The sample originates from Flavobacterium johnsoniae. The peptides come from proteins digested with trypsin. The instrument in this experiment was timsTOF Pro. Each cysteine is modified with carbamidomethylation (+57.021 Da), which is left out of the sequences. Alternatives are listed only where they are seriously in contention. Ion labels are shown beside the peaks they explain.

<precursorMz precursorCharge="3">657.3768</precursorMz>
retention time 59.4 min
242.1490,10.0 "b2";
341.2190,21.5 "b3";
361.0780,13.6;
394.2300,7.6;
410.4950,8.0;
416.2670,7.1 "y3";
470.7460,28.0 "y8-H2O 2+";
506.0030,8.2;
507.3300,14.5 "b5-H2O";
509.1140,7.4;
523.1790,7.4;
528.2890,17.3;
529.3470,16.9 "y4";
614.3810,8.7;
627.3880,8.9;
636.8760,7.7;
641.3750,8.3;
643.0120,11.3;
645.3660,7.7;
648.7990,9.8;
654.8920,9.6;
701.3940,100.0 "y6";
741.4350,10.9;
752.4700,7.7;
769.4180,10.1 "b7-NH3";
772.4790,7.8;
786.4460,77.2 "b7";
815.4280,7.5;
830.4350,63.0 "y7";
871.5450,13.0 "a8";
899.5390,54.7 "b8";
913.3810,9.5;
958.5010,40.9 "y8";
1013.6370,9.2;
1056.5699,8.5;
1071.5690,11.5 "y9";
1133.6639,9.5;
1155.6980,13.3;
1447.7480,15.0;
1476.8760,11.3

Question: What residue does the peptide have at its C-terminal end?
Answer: That is arginine (R).

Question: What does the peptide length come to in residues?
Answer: Peptide length = 17 residues.

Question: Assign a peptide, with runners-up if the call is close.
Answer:
  IQVALFNILQEGDIQIR, confident

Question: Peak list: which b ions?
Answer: b2, b3, b7 and b8.